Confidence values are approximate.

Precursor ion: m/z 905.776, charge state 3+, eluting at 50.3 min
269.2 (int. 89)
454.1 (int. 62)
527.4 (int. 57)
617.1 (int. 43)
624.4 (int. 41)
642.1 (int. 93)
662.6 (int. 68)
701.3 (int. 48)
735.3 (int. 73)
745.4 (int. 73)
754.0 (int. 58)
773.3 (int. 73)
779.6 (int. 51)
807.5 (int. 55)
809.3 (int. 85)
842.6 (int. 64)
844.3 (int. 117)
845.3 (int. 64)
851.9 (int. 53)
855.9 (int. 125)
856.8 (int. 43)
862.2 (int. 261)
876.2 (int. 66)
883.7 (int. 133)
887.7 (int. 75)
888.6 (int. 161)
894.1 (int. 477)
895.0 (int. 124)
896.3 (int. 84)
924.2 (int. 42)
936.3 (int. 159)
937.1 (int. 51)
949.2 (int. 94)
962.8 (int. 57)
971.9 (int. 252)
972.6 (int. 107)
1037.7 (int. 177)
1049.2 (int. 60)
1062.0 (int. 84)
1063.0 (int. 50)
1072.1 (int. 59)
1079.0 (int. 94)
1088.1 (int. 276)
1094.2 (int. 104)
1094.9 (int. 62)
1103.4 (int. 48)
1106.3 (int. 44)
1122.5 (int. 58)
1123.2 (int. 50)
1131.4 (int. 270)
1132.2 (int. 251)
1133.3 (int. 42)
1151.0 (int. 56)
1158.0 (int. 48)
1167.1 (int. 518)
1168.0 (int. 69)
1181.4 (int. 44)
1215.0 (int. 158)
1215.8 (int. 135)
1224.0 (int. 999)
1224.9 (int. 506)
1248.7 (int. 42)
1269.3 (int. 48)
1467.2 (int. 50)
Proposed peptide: MHNASTMAGMAFANAFLGISHSIAHK (almost certain)
Elemental formula: C118H183N35O33S3 | Bonds covered: 12 of 25 | From protein: Aldehyde-alcohol dehydrogenase (C8U37_1337, A0A2T5I843)
Marked peaks:
b2 or y5-H2O^2 269.2
b4 454.1
b6 642.1
b15^2 754.0
b7 773.3
y16^2 842.6
b8 844.3
b8 iso1 845.3
y25^3 862.2
b17^2 883.7
y18^2 936.3
y9 949.2
y19^2 971.9
y20^2 1037.7
b21-H2O^2 1072.1
y21-H2O^2 1079.0
y21^2 1088.1
b11 1103.4
y22-H2O^2 1122.5
y22^2 1131.4
y23-H2O^2 1158.0
y23^2 1167.1
y24-H2O^2 1215.0
y24^2 1224.0

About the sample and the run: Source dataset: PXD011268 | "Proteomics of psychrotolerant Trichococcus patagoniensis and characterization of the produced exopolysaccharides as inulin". The sample was obtained from Trichococcus patagoniensis. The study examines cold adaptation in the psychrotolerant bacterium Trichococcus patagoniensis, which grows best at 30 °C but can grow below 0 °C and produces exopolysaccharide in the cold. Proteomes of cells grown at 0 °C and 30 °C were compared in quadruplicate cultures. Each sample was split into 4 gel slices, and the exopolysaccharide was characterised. Experimental condition: strain: DSM 18806T; material: cells; treatment: growth at 30 °C; extract: French press lysate, in-gel tryptic digest; fraction: gel slice a. The peptides result from digestion with trypsin. The peptide ions were fragmented by CID; the mass spectrometer was LTQ Orbitrap. Low-resolution MS/MS; allow 0.5 m/z on fragment masses.